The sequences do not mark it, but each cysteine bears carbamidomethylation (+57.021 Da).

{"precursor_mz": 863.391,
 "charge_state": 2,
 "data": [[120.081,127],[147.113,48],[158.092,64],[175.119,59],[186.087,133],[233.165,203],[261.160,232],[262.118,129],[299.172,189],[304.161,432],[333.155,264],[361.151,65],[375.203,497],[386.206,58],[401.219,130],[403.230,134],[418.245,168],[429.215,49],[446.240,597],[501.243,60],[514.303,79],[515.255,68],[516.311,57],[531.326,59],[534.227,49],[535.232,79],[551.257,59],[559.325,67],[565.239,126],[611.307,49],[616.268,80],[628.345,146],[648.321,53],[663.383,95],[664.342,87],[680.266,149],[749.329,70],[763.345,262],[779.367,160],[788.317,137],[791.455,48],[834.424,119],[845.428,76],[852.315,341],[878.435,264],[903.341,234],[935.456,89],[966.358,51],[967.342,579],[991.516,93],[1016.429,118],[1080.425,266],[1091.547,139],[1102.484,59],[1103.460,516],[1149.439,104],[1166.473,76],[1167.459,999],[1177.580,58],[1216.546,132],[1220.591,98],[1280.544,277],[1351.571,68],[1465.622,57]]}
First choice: IFNAISLN[+0.9840]GDNM[+15.9949]N[+0.9840]ER (toss-up, 55%) / IFNAISLN[+0.9840]GDN[+0.9840]M[+15.9949]NER (toss-up, 40%)
The fragments leave the site open.
Protein's organism: Flavobacterium johnsoniae
Peak labels under the best match:
imm(F)	120.081
y1-NH3	158.092
y1	175.119
int NA	186.087
a2	233.165
b2	261.160
int FN	262.118
int NAI	299.172
y2	304.161
int FNA	333.155
b3	375.203
int NAIS	386.206
a4	418.245
b4-NH3	429.215
b4	446.240
a5	531.326
b5	559.325
y5-CH4SO	616.268
b6-H2O	628.345
y5	680.266
y7-CH4SO	788.317
y7	852.315
y8-CH4SO	903.341
y8	967.342
y9-CH4SO	1016.429
y9	1080.425
y10-CH4SO	1103.460
y10-H2O	1149.439
y10	1167.459
y11-CH4SO	1216.546
y11	1280.544
y12	1351.571
y13	1465.622

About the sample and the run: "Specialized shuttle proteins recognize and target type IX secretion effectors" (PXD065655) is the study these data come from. Source organism: Flavobacterium johnsoniae. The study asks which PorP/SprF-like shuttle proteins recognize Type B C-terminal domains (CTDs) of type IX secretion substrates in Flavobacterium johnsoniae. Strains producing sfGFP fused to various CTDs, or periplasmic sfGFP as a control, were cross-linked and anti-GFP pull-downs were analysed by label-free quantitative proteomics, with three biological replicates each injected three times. Conditions of this sample: strain: CJ1827 (streptomycin-resistant derivative of ATCC 17061); material: cell lysate; medium: Casitone Yeast Extract (CYE); extract: anti-GFP co-immunoprecipitation after DSSO cross-linking. Cleaved with trypsin. Mass spectrometer: Q Exactive Plus. Fragment m/z values are singly charged equivalents where a charge could be assigned, and as recorded otherwise.